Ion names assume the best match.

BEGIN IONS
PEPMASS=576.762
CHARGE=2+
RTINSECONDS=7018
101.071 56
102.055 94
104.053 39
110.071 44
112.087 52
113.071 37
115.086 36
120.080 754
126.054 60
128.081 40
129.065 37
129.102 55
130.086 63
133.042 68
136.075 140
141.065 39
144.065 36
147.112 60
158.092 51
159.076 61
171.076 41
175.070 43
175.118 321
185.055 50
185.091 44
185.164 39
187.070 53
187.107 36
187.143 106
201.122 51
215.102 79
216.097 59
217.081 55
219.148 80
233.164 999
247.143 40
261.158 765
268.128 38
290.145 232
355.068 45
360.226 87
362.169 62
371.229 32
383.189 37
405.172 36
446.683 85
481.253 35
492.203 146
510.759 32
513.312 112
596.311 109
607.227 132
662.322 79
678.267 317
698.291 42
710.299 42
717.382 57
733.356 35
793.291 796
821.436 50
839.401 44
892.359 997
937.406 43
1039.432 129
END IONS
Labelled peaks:
* 175.118 = y1+ +R
* 290.145 = y2+ +D
* 405.172 = y3+ +D
* 492.203 = y4+ +S
* 607.227 = y5+ +D
* 678.267 = y6+ +A
* 793.291 = y7+ +D
* 892.359 = y8+ +V
* 446.683 = y8++
* 1039.432 = y9+ +F
* 261.158 = b2+ +LF
* 360.226 = b3+ +V
* 158.092 = y1-NH3+
* 233.164 = a2+
* 159.076 = internal DA-CO
* 187.070 = internal DA
* 187.107 = internal VD-CO
* 215.102 = internal VD
* 219.148 = internal FV-CO
* 247.143 = internal FV
* 362.169 = internal FVD
* 112.087 = Imm-R-NH3
* 120.080 = Imm-F
Likeliest peptide: LFVDADSDDR 0.99
PTMs: none | Calculated monoisotopic mass: 1151.5095 Da | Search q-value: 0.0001 | Protein's organism: Brugia malayi | Neutral mass: 1151.509 Da

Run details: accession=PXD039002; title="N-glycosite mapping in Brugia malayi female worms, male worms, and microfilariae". Sample organism: Brugia malayi. The sample: material: whole worms; time: adult male; treatment: PNGase F deglycosylation in 18O water; extract: total tryptic peptides (no enrichment). The protease used was trypsin. Mass spectrometer used: Q Exactive.